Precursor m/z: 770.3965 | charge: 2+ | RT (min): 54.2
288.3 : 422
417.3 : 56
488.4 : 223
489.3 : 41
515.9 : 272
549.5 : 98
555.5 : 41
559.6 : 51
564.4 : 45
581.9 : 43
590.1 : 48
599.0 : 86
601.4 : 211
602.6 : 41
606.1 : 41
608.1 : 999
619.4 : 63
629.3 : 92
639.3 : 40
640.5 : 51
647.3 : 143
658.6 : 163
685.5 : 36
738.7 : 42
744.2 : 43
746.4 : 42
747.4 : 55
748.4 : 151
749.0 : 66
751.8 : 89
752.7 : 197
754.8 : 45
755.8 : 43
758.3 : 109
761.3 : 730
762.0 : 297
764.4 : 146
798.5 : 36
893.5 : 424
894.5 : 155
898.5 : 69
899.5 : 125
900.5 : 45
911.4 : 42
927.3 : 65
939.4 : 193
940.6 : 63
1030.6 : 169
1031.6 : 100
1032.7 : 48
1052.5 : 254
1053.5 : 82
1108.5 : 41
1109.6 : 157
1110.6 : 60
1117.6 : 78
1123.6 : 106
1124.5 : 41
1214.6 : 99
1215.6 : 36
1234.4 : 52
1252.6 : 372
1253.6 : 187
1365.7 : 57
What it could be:
1) [Gln->pyro-Glu]-QLTPSHEYIAELR, near certain, 99%
Modifications: cyclisation to pyroglutamate on the N-terminus
Theoretical neutral mass: 1538.7729 Da
Explained intensity: 77%
Bond coverage: 11 of 12
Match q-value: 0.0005
Organism: Magallana gigas
Precursor neutral mass: 1538.778 Da
Stretches of unproven order: Q1-L2
Fragment matches:
288.3 : 422 (y(2))
417.3 : 56 (y(3))
488.4 : 223 (y(4))
489.3 : 41 (y(4) isotope)
515.9 : 272 (y(8)++)
549.5 : 98 (none)
555.5 : 41 (none)
559.6 : 51 (y(9)++)
564.4 : 45 (none)
581.9 : 43 (none)
590.1 : 48 (none)
599.0 : 86 (y(10)-H2O++)
601.4 : 211 (y(5))
602.6 : 41 (y(5) isotope)
606.1 : 41 (none)
608.1 : 999 (y(10)++)
619.4 : 63 (a(6))
629.3 : 92 (b(6)-H2O)
639.3 : 40 (none)
640.5 : 51 (none)
647.3 : 143 (b(6))
658.6 : 163 (y(11)++)
685.5 : 36 (none)
738.7 : 42 (none)
744.2 : 43 (none)
746.4 : 42 (y(6)-H2O)
747.4 : 55 (y(6)-NH3)
748.4 : 151 (a(7))
749.0 : 66 (none)
751.8 : 89 (none)
752.7 : 197 (none)
754.8 : 45 (none)
755.8 : 43 (none)
758.3 : 109 (b(7)-H2O)
761.3 : 730 (parent-H2O++)
762.0 : 297 (none)
764.4 : 146 (y(6))
798.5 : 36 (none)
893.5 : 424 (y(7))
894.5 : 155 (y(7) isotope)
898.5 : 69 (none)
899.5 : 125 (none)
900.5 : 45 (none)
911.4 : 42 (a(8))
927.3 : 65 (none)
939.4 : 193 (b(8))
940.6 : 63 (b(8) isotope)
1030.6 : 169 (y(8))
1031.6 : 100 (y(8) isotope)
1032.7 : 48 (none)
1052.5 : 254 (b(9))
1053.5 : 82 (b(9) isotope)
1108.5 : 41 (none)
1109.6 : 157 (none)
1110.6 : 60 (none)
1117.6 : 78 (y(9))
1123.6 : 106 (b(10))
1124.5 : 41 (b(10) isotope)
1214.6 : 99 (y(10))
1215.6 : 36 (y(10) isotope)
1234.4 : 52 (none)
1252.6 : 372 (b(11))
1253.6 : 187 (b(11) isotope)
1365.7 : 57 (b(12))

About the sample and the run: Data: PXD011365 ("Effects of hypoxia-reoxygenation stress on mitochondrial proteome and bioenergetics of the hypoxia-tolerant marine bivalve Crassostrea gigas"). organism=Magallana gigas. Sample conditions: material: gill mitochondria. The protein sample was treated with trypsin for digestion. Fragmented using CID. Fragment masses are of low resolution, good to about 0.5 m/z.